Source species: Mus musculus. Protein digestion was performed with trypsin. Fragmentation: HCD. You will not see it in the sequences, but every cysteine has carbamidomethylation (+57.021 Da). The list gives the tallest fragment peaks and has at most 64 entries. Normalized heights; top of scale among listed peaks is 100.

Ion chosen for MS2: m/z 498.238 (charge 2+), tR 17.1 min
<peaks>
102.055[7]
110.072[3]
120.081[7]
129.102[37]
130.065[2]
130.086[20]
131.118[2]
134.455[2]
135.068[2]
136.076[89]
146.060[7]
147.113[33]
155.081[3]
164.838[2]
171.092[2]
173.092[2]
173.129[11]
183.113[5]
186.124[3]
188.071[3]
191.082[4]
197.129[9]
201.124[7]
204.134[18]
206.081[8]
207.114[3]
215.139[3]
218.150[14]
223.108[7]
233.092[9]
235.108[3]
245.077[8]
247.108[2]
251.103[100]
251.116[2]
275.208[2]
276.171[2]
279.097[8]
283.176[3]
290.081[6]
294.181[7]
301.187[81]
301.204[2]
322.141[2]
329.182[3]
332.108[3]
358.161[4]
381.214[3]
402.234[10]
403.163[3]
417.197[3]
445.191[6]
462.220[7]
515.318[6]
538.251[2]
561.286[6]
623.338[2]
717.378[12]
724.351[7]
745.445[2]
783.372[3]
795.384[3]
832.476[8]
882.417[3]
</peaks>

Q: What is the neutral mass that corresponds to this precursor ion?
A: The calculation (m/z − 1.00728) × 2 returns 994.461 Da.

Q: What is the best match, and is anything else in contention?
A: DYSDITPGK
Confidence: 0.99
Next best: none

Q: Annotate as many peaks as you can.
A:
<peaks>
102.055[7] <unassigned>
110.072[3] <unassigned>
120.081[7] <unassigned>
129.102[37] <y1-H2O>
130.065[2] <unassigned>
130.086[20] <y1-NH3>
131.118[2] <unassigned>
134.455[2] <unassigned>
135.068[2] <unassigned>
136.076[89] <imm(Y)>
146.060[7] <unassigned>
147.113[33] <y1>
155.081[3] <int(PG)>
164.838[2] <unassigned>
171.092[2] <unassigned>
173.092[2] <unassigned>
173.129[11] <unassigned>
183.113[5] <unassigned>
186.124[3] <y2-H2O>
188.071[3] <unassigned>
191.082[4] <unassigned>
197.129[9] <int(IT-H2O)>
201.124[7] <unassigned>
204.134[18] <y2>
206.081[8] <unassigned>
207.114[3] <unassigned>
215.139[3] <int(IT)>
218.150[14] <unassigned>
223.108[7] <unassigned>
233.092[9] <unassigned>
235.108[3] <unassigned>
245.077[8] <unassigned>
247.108[2] <unassigned>
251.103[100] <a2>
251.116[2] <unassigned>
275.208[2] <unassigned>
276.171[2] <unassigned>
279.097[8] <b2>
283.176[3] <y3-H2O>
290.081[6] <unassigned>
294.181[7] <unassigned>
301.187[81] <y3>
301.204[2] <unassigned>
322.141[2] <unassigned>
329.182[3] <unassigned>
332.108[3] <unassigned>
358.161[4] <unassigned>
381.214[3] <unassigned>
402.234[10] <y4>
403.163[3] <unassigned>
417.197[3] <int(SDIT)>
445.191[6] <unassigned>
462.220[7] <unassigned>
515.318[6] <y5>
538.251[2] <unassigned>
561.286[6] <unassigned>
623.338[2] <unassigned>
717.378[12] <y7>
724.351[7] <unassigned>
745.445[2] <unassigned>
783.372[3] <unassigned>
795.384[3] <unassigned>
832.476[8] <unassigned>
882.417[3] <unassigned>
</peaks>

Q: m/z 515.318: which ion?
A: The ion at m/z 515.318 is y5, corresponding to the last 5 residues (ITPGK), charge 1+.

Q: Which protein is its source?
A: General transcription factor IIE subunit 2 (Gtf2e2, Q9D902), residues 284 to 292.